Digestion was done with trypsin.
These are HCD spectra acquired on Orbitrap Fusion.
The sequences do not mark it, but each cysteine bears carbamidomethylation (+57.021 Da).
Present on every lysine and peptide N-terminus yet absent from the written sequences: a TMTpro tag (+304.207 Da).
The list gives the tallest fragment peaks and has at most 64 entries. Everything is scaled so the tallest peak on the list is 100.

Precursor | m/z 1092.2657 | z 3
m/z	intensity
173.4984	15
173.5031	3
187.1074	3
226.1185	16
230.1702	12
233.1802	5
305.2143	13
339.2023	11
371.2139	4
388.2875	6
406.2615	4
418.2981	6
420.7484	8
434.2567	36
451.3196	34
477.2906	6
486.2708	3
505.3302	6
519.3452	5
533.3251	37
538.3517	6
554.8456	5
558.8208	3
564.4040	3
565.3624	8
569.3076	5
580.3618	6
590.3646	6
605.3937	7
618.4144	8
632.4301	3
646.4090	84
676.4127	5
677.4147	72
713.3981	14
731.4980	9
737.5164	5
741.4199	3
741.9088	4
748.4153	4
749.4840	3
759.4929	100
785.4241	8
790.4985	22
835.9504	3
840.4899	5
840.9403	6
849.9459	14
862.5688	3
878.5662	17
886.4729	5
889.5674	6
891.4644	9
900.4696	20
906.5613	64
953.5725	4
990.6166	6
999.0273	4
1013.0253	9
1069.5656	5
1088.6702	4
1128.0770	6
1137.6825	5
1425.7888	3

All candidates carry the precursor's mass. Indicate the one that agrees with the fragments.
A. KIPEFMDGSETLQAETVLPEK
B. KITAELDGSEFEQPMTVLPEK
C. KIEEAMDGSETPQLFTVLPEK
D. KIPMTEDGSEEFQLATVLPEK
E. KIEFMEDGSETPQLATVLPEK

Choice C (KIEEAMDGSETPQLFTVLPEK). Ion types: b and y; matched: 7 for A, 7 for B, 18 for C, 8 for D and 7 for E.

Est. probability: 90%
Annotated peaks: y3 677.4147, y1 451.3196, y4 790.4985, b11++ 900.4696, b10++ 849.9459, b7++ 713.3981, whole tag 305.2143, internal PQL 339.2023, b13++ 1013.0253, b11-H2O++ 891.4644, b9++ 785.4241, y6 990.6166, y2 580.3618, b5++ 590.3646, b10-H2O++ 840.9403, y5 889.5674, b14++ 1069.5656, b4++ 554.8456, b1 737.5164, y7 1137.6825, b8++ 741.9088, b7 1425.7888, internal PQLF 486.2708